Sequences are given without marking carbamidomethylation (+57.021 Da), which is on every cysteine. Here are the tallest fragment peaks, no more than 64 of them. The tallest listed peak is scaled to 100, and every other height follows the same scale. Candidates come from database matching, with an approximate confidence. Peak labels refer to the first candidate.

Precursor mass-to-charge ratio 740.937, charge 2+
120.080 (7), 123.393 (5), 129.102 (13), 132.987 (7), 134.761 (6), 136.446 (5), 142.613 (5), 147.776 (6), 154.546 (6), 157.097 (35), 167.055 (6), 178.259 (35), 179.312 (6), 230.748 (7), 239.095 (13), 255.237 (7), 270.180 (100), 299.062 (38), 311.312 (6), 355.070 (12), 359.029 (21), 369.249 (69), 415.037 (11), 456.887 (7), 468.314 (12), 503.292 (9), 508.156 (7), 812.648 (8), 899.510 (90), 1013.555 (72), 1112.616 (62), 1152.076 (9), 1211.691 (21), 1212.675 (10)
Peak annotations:
503.292 y4
899.510 y7
1013.555 y8
1112.616 y9
1211.691 y10
157.097 b1
270.180 b2
369.249 b3
468.314 b4
129.102 a1
Peptide candidates: {"(carb)-LLVVNPWLTQVR": "probable, 90%"}
Formula: C69H113N19O17
Calculated monoisotopic mass: 1479.8562 Da
Intensity explained: 66%
Bond coverage: 6 of 11
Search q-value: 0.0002
Observed mass: 1479.859 Da

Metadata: Organism of origin: Mus musculus. Conditions of this sample: material: kidney; time: adult; extract: 80S ribosome (monosome) proteins. Protease for the digest: trypsin. Data were collected with HCD fragmentation on Orbitrap Fusion Lumos.